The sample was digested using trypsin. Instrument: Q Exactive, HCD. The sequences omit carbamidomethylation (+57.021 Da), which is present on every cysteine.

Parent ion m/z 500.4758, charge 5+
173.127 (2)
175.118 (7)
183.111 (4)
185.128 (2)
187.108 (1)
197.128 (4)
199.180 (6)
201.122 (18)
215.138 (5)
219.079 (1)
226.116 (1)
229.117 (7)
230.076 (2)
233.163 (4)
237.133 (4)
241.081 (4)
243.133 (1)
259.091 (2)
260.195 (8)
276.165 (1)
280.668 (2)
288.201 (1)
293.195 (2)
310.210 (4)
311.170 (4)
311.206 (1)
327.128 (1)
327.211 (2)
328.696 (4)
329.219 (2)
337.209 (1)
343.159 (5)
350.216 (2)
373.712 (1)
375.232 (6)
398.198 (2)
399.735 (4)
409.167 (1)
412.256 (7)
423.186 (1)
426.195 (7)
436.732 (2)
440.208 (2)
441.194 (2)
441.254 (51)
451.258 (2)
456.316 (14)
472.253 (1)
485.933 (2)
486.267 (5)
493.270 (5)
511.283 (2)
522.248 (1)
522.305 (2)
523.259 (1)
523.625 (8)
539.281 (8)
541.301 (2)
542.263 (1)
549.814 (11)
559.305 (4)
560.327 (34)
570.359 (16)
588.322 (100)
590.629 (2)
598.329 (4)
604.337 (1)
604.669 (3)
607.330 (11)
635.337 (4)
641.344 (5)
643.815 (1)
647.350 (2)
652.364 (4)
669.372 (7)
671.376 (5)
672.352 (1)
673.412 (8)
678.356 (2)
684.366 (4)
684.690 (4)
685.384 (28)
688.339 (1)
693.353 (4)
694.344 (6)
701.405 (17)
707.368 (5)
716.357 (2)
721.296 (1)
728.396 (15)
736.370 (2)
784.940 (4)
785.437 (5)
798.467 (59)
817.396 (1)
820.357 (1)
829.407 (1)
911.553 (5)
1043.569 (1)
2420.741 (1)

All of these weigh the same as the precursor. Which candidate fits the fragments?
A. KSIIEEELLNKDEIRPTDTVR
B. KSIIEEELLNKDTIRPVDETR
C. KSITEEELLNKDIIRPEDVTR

KSITEEELLNKDIIRPEDVTR, candidate C. A count of matched b and y ions gives 4 for A, 6 for B and 20 for C.

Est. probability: 0.99
Matched peaks: 175.118 = y1 +R | 276.165 = y2 +T | 375.232 = y3 +V | 716.357 = y6 +PED | 436.732 = y7++ +R | 493.270 = y8++ +I | 549.814 = y9++ +I | 607.330 = y10++ +D | 671.376 = y11++ +K | 728.396 = y12++ +N | 485.933 = y12+++ | 784.940 = y13++ +L | 523.625 = y13+++ | 604.337 = y15+++ +EL | 647.350 = y16+++ +E | 329.219 = b3 +KSI | 559.305 = b5 +TE | 688.339 = b6 +E | 817.396 = b7 +E | 1043.569 = b9 +LL | 472.253 = y4-H2O | 598.329 = y10-H2O++ | 311.206 = b3-H2O | 412.256 = b4-H2O | 541.301 = b5-H2O | 785.437 = y13++ 13C
Likely interfering peptide: RAVNFILDNPVIK (3+), giving 260.195 = y2 | 327.211 = b3 | 441.254 = b4 | 456.316 = y4 | 570.359 = y5 | 588.322 = b5 | 685.384 = y6 | 701.405 = b6 | 798.467 = y7 | 911.553 = y8